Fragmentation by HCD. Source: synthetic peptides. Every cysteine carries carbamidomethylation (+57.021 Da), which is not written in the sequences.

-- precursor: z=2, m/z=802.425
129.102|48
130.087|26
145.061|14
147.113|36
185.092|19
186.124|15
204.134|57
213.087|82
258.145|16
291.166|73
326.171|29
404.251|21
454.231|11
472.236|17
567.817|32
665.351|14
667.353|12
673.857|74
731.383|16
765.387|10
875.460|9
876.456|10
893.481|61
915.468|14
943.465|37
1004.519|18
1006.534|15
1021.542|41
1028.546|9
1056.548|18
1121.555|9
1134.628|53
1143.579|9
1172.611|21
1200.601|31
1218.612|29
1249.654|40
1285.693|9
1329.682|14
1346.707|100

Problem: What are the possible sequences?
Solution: SGLPDLQGRFELSGK
Probability: 99%

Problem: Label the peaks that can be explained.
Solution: 129.102 (y1-H2O); 130.087 (y1-NH3); 145.061 (b2); 147.113 (y1); 185.092 (int PD-CO); 186.124 (y2-H2O); 204.134 (y2); 213.087 (int PD); 258.145 (b3); 291.166 (y3); 326.171 (int LPD); 404.251 (y4); 454.231 (b9-NH3++); 567.817 (y10++); 667.353 (int PDLQGR); 673.857 (y12++); 876.456 (y8-NH3); 893.481 (y8); 1004.519 (y9-NH3); 1021.542 (y9); 1134.628 (y10); 1172.611 (a11); 1200.601 (b11); 1249.654 (y11); 1329.682 (y12-NH3); 1346.707 (y12)

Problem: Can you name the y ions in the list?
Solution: y1, y2, y3, y4, y8, y9, y10, y11 and y12.

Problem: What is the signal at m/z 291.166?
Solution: The identity of the m/z 291.166 peak is y3: the last 3 residues (SGK), charge 1+.